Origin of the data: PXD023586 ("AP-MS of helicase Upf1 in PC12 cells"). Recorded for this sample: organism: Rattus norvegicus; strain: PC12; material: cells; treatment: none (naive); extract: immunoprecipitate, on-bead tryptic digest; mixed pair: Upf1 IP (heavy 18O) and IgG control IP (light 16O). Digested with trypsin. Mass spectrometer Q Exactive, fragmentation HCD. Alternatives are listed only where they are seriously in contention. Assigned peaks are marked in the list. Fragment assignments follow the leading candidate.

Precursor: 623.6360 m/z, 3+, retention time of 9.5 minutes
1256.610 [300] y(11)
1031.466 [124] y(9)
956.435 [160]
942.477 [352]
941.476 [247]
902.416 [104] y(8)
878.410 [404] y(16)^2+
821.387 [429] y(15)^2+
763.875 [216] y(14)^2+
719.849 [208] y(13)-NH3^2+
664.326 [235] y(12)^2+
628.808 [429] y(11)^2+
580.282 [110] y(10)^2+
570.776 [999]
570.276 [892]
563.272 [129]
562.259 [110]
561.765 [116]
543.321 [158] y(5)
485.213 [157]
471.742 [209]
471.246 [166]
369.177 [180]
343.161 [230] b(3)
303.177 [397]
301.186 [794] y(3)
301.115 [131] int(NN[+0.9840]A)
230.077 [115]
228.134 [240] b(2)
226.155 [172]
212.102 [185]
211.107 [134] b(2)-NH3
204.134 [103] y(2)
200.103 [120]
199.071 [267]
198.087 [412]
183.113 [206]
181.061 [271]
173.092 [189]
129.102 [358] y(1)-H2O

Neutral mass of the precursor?
It is 1867.886 Da, since (m/z − 1.00728) × 3 gives that value.

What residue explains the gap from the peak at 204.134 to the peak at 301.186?
The spacing of 97.052 matches proline (P), whose residue mass is 97.053.

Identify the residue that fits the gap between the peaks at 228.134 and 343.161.
Gap of 115.027 observed, consistent with residue mass 115.027 for asparagine (N) with deamidation.

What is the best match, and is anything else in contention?
LNN[+0.9840]AQAPKEEDN[+0.9840]NKPGK [very likely, 90%]; alternatively LNN[+0.9840]AQAPKEEDNN[+0.9840]KPGK [long shot, 5%]

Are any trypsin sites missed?
Count: 1. Location: after K8.

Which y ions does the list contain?
y2, y3, y5, y8, y9, y10, y11, y12, y14, y15 and y16.

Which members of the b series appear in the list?
b2 and b3.

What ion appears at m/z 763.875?
m/z 763.875 is assigned as y(14)^2+, that is, the last 14 residues (AQAPKEEDNNKPGK), charge 2+.